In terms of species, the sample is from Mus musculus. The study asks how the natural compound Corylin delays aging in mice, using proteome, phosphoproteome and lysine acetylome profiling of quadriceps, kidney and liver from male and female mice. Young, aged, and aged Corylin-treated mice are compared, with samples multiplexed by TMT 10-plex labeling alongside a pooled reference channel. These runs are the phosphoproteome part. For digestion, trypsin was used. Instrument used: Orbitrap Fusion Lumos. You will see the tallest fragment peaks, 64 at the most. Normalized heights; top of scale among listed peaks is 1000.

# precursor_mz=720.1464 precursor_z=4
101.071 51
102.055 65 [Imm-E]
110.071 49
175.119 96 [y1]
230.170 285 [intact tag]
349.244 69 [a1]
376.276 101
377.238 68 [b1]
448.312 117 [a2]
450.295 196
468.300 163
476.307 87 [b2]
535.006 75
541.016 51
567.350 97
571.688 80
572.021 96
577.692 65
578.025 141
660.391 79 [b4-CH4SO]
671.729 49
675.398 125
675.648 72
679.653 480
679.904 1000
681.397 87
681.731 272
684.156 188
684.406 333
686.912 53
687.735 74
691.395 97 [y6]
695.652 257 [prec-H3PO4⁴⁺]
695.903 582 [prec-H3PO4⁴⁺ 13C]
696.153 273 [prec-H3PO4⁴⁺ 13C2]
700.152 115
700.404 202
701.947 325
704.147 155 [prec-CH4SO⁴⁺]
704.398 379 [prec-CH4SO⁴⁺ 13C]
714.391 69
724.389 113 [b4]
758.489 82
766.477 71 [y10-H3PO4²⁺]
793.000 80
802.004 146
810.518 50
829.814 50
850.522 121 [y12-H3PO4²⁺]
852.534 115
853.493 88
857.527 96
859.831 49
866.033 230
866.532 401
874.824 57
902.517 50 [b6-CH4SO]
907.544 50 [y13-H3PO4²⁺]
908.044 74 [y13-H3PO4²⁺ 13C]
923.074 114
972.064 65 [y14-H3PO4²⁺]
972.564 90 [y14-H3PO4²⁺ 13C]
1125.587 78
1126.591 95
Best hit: (+229.16)-FVM(+15.99)TIENPAGK(+229.16)K(+229.16)S(+79.97)GFVNVR, 0.90
Mods: a TMT 6/10/11-plex tag on the N-terminus, oxidation on M3, a TMT 6/10/11-plex tag on K11, a TMT 6/10/11-plex tag on K12 and phosphorylation on S13
Molecular formula: C118[13C]12H213N29[15N]3O36PS
Monoisotopic mass: 2876.5592 Da
Matched intensity: 34%
Protein match: Titin (Ttn, A2ASS6)
Location: 22634-22652
Taxon: Mus musculus
Residues the ladder does not order: M3-T4, I5-S13, G14-V18